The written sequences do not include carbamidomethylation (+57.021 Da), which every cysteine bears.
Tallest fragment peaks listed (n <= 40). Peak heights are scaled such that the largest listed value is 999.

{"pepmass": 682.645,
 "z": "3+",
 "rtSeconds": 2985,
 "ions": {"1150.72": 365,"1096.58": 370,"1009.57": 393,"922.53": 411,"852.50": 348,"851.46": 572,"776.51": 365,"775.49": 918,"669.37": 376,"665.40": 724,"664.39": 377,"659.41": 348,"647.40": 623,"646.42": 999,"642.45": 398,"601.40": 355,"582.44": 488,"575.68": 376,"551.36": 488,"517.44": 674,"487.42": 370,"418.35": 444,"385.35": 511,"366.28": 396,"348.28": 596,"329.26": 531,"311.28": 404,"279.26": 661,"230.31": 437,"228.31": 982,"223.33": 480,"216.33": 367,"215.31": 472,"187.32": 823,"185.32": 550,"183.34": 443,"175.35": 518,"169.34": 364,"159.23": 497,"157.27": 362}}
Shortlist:
- SYYHWNVSSFEEVNER (99%)
Calculated monoisotopic mass: 2044.8915 Da
Bonds covered: 10 of 15
From protein: NADH dehydrogenase [ubiquinone] 1 alpha subcomplex assembly factor 3 (Tb11.01.1500, Q383V4)
Order not fixed by the main ion series: S1-H4, W5-N6, N14-E15
Labelled peaks:
| m/z | ion |
|---|---|
| 157.27 | y1-H2O |
| 159.23 | immonium W |
| 175.35 | y1 |
| 418.35 | y3 |
| 517.44 | y4 |
| 551.36 | b4 |
| 646.42 | y5 |
| 775.49 | y6 |
| 776.51 | y6 isotope |
| 851.46 | b6 |
| 852.50 | b6 isotope |
| 922.53 | y7 |
| 1009.57 | y8 |
| 1096.58 | y9 |

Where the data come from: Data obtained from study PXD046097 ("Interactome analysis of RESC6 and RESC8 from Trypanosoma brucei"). The sample material stems from Trypanosoma brucei. The study asks how the organizer protein RESC14 shapes protein interactions within the RNA editing substrate binding complex in Trypanosoma brucei mitochondria. RESC6 and RESC8 were TurboID-tagged in a RESC14 RNAi background, biotinylated mitochondrial proteins were pulled down with streptavidin, and the parental 29-13 cells served as the negative control. Conditions of this sample: strain: procyclic form 29-13; material: mitochondrial extract; extract: streptavidin pulldown of biotinylated proteins; genotype: RESC6-TurboID, RESC14 RNAi. Peptides were produced with trypsin as the protease. Measured on Orbitrap Fusion Lumos (HCD). Fragments were measured at unit resolution, so match them within 0.5 m/z.